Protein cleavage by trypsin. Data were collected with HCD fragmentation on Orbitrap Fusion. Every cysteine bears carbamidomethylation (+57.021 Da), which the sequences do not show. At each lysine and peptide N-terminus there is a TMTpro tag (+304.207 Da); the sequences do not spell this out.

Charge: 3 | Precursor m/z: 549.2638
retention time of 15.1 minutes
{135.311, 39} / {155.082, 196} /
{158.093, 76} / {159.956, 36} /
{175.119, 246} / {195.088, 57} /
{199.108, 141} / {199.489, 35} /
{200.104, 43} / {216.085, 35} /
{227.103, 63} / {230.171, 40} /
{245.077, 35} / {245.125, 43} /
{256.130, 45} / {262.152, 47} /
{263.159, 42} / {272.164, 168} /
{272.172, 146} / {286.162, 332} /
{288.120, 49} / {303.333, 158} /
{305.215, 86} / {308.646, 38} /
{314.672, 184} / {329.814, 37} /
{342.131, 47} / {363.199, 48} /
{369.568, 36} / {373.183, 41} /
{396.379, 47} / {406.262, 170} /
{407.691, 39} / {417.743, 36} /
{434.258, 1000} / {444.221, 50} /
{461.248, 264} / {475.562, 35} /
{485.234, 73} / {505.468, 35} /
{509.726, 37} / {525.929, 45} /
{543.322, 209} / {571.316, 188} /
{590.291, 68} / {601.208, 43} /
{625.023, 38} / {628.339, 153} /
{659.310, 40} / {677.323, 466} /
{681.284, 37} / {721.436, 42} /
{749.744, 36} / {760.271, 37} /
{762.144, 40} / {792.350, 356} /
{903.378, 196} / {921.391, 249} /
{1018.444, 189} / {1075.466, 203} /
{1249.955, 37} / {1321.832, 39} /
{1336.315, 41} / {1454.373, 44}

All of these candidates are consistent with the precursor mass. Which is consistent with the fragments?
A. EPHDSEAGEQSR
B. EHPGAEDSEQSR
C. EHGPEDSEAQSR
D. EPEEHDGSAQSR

Answer: C

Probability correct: 0.99
Matched peaks: 175.119 is y1, 262.152 is y2, 461.248 is y4, 590.291 is y5, 677.323 is y6, 792.350 is y7, 921.391 is y8, 1018.444 is y9, 509.726 is y9^2+, 1075.466 is y10, 434.258 is b1, 571.316 is b2, 286.162 is b2^2+, 628.339 is b3, 314.672 is b3^2+, 363.199 is b4^2+, 485.234 is b6^2+, 158.093 is y1-17, 245.125 is y2-17, 373.183 is y3-17, 444.221 is y4-17, 659.310 is y6-18, 903.378 is y8-18, 406.262 is a1, 543.322 is a2, 155.082 is internal GP, 195.088 is internal HG, 199.108 is internal PE-28, 200.104 is internal AQ, 227.103 is internal PE, 245.077 is internal ED, 288.120 is internal SEA, 342.131 is internal PED, 305.215 is cleaved tag